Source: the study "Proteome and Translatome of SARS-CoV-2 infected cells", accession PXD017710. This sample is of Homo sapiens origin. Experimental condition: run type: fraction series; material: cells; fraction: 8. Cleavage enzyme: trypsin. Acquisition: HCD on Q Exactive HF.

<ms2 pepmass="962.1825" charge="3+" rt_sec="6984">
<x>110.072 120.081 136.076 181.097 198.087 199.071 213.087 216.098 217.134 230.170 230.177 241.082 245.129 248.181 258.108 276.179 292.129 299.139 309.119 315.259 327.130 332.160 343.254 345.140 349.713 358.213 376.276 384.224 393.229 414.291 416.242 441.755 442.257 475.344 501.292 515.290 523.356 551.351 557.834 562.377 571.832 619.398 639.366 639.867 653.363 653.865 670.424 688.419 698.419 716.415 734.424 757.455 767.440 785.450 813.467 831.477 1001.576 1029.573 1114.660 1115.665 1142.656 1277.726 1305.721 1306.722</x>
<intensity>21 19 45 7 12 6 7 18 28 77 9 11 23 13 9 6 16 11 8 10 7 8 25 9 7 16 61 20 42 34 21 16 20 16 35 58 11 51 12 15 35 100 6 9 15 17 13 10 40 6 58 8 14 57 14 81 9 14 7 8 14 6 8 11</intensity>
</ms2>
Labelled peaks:
- imm. H, 110.07
- imm. F, 120.08
- imm. Y, 136.08
- internal QS-H2O, 198.09
- internal PN[+0.9840], 213.09
- internal QS, 216.10
- internal PF-CO, 217.13
- intact tag, 230.17
- internal PF, 245.13
- internal QE, 258.11
- b3++, 276.18
- internal YQ, 292.13
- a1, 315.26
- internal SQE-H2O, 327.13
- internal FSP, 332.16
- b1, 343.25
- internal SQE, 345.14
- b4++, 349.71
- internal PFL, 358.21
- y1, 376.28
- b5-H2O++, 384.22
- b5++, 393.23
- b2, 414.29
- y6++, 416.24
- b6++, 441.76
- y2, 475.34
- b7++, 515.29
- a3, 523.36
- b3, 551.35
- y3, 562.38
- b8++, 571.83
- y4, 619.40
- b9++, 653.36
- b9++ isotope, 653.87
- a4, 670.42
- b4, 698.42
- y5-H2O, 716.42
- y5, 734.42
- a5, 757.46
- b5-H2O, 767.44
- b5, 785.45
- y6-H2O, 813.47
- y6, 831.48
- a7, 1001.58
- b7, 1029.57
- a8, 1114.66
- a8 isotope, 1115.67
- b8, 1142.66
- a9, 1277.73
- b9, 1305.72
- b9 isotope, 1306.72
Ranked matches: {"[+229.1629]-LAHFSPFLYYQSQELPN[+0.9840]GSVK[+229.1629]": "confident"}
Modifications: a TMT 6/10/11-plex tag on the N-terminus, deamidation on N17 and a TMT 6/10/11-plex tag on K21; Calculated monoisotopic mass: 2883.5213 Da; Mass error: +1.5 ppm; Bond coverage: 15 of 20; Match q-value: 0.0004; Observed mass: 2883.526 Da; Order not shown by the fragments: Y10-L15